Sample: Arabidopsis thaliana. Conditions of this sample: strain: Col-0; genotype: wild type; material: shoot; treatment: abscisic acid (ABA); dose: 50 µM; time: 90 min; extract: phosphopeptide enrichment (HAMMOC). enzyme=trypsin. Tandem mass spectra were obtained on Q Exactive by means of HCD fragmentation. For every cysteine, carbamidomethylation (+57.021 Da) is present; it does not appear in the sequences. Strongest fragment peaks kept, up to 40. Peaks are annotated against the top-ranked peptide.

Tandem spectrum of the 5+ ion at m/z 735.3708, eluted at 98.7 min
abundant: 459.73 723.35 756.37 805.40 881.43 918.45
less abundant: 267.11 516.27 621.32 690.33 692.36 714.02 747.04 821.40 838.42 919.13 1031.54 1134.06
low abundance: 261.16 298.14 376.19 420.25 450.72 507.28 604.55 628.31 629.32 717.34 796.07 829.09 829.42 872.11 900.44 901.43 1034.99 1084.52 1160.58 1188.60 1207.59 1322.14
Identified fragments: 267.11 [b2], 298.14 [int. PEA], 376.19 [int. FVE], 420.25 [y4], 450.72 [y9-H2O++], 459.73 [y9++], 507.28 [y5], 516.27 [y10++], 621.32 [y6], 628.31 [b18+++], 690.33 [b20+++], 692.36 [y7], 723.35 [b21+++], 756.37 [b22+++], 805.40 [b23+++], 821.40 [y8], 838.42 [b24+++], 881.43 [b25+++], 900.44 [y9-H2O], 901.43 [y9-NH3], 918.45 [y9], 919.13 [b26+++], 1031.54 [y10], 1034.99 [b20++], 1084.52 [b21++], 1134.06 [b22++], 1160.58 [y11], 1207.59 [b23++]
Proposed sequence: HEGSVATIGITDHAQDHLGEVVFVELPEANSSVSK (good, 90%)
Modified residues: none
Calculated mass: 3671.8067 Da
Explained intensity: 93%
Cleavages seen: 14 of 34
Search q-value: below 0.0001
Order taken from the database: H1-E2, G3-L18, G19-E20, S32-K35